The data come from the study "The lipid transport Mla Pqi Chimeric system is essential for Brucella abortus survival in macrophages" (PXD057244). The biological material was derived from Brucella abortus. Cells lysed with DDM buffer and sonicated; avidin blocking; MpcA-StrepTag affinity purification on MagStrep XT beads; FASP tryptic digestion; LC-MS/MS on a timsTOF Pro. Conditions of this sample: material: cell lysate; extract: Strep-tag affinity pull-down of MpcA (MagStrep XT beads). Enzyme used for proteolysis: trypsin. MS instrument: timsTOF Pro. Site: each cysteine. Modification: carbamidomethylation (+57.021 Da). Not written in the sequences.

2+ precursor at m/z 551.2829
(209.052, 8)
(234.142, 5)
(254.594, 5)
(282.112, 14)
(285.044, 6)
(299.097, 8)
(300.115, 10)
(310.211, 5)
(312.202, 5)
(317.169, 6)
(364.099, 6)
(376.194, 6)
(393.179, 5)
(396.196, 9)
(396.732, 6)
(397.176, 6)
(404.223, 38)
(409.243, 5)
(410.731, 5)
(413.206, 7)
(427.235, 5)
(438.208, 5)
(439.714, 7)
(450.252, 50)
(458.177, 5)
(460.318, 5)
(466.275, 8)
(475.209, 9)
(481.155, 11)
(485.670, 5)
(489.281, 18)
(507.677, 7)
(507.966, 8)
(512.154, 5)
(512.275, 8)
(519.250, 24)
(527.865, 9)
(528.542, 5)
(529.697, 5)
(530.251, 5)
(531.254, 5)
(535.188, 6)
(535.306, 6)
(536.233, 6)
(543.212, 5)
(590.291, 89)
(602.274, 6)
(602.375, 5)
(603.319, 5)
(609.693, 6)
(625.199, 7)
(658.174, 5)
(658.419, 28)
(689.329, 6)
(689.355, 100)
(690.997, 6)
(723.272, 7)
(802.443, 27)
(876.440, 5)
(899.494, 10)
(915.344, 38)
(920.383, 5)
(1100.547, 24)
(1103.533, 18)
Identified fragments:
m/z 404.22: y3
m/z 519.25: y4
m/z 590.29: y5
m/z 689.36: y6
m/z 802.44: y7
m/z 899.49: y8
m/z 450.25: y8++
m/z 300.12: b3
m/z 413.21: b4
m/z 512.28: b5
m/z 282.11: b3-H2O
m/z 310.21: int(PLV)
Sequence: DSPLVADQTR
P(correct): 0.99
Mods: none; Formula: C45H76N14O18; Theoretical neutral mass: 1100.5462 Da; Cleavages seen: 6 of 9; Protein's organism: Brucella abortus; Measured neutral mass: 1100.551 Da; Residues whose order the peaks leave open: D1-S2, Q8-R10